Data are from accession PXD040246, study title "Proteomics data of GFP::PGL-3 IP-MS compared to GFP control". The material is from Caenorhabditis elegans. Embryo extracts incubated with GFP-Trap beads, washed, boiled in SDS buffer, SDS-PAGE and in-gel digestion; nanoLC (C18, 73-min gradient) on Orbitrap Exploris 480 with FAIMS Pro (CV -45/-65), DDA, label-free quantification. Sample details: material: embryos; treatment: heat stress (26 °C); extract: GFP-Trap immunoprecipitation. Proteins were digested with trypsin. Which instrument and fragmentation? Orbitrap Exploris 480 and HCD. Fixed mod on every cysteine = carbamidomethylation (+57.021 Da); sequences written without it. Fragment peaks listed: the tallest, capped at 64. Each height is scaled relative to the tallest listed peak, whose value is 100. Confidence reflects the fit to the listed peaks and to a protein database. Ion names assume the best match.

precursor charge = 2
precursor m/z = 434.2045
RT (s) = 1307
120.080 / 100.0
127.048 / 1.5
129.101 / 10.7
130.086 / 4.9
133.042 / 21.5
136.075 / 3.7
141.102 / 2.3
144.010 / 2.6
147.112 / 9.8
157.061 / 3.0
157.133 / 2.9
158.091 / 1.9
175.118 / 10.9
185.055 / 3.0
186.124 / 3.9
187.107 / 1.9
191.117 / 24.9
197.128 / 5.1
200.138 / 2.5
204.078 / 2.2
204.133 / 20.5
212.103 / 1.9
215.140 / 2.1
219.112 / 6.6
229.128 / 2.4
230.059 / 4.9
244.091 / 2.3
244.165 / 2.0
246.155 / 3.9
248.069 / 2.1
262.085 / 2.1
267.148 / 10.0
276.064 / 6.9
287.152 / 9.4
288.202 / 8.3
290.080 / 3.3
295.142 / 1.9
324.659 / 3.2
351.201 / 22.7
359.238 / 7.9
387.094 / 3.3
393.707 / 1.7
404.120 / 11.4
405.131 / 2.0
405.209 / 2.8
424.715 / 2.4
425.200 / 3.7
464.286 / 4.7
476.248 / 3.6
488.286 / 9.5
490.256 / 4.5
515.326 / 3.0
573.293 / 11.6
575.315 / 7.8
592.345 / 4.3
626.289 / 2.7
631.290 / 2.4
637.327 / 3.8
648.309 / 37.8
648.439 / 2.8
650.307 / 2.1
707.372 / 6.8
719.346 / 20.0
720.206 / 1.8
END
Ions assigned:
147.112 → y1 +K
204.133 → y2 +G
351.201 → y3 +F
464.286 → y4 +I
592.345 → y5 +Q
707.372 → y6 +D
276.064 → b2 +CD
404.120 → b3 +Q
129.101 → y1-H2O
130.086 → y1-NH3
186.124 → y2-H2O
187.107 → y2-NH3
575.315 → y5-NH3
387.094 → b3-NH3
133.042 → a1
248.069 → a2
425.200 → prec-H2O 2+
244.091 → int DQ
120.080 → imm(F)
Putative peptide: CDQIFGK [99%]
Modified residues: only the fixed ones
Monoisotopic mass: 866.3956 Da
Share of listed intensity explained: 50%
Backbone bonds with an ion: 6 of 6
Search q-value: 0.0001
Protein's organism: Caenorhabditis elegans
Precursor neutral mass: 866.394 Da
Residues whose order the peaks leave open: none